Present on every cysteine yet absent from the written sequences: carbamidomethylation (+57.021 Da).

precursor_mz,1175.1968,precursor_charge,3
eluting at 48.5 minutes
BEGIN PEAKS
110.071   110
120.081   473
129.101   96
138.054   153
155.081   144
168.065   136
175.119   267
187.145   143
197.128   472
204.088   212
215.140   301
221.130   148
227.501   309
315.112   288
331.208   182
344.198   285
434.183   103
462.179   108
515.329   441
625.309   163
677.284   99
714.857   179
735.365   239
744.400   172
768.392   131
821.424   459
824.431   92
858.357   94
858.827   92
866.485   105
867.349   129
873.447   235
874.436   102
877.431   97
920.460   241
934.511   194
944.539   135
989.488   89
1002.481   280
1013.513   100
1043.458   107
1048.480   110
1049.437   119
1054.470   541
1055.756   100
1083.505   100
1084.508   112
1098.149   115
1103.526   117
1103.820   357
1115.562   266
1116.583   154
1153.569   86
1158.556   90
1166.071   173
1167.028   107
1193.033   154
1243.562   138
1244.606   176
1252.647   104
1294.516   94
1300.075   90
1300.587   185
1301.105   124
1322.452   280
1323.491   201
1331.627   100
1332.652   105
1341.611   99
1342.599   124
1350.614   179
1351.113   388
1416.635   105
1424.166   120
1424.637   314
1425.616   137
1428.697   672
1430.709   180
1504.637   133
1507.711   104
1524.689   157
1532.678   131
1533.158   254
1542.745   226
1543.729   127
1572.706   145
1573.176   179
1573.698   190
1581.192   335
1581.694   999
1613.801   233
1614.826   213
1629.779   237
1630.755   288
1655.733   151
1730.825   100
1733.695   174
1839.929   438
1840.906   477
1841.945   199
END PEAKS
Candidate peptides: {"ITFPGCFTNTCCSHPLSN(deam)PSELEENDAIGVR": "80%"}
Labelled peaks:
1581.694 y28++
1428.697 y13
1840.906 y17
120.081 imm. F
197.128 b2-H2O
515.329 y5
1351.113 y24++
1103.820 y29+++
1424.637 y25++
215.140 b2
315.112 PGC internal
1630.755 y15
344.198 b3-H2O
1002.481 y9
175.119 y1
1115.562 y10
1533.158 y27++
873.447 y8
1300.587 y23++
331.208 y3
714.857 y13++
1573.176 y28-NH3++
1244.606 y11
744.400 y7
1193.033 y21++
1572.706 y28-H2O++
155.081 PG internal
187.145 a2
1243.562 y22++
1504.637 y26++
1543.729 y14
1342.599 y24-NH3++
110.071 imm. H
462.179 FPGC internal
1331.627 y12
989.488 y18++

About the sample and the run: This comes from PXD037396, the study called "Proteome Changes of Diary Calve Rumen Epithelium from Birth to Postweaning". This sample is of Bos taurus origin. The digest was prepared with trypsin. Note that the data were acquired on Q Exactive HF with HCD fragmentation.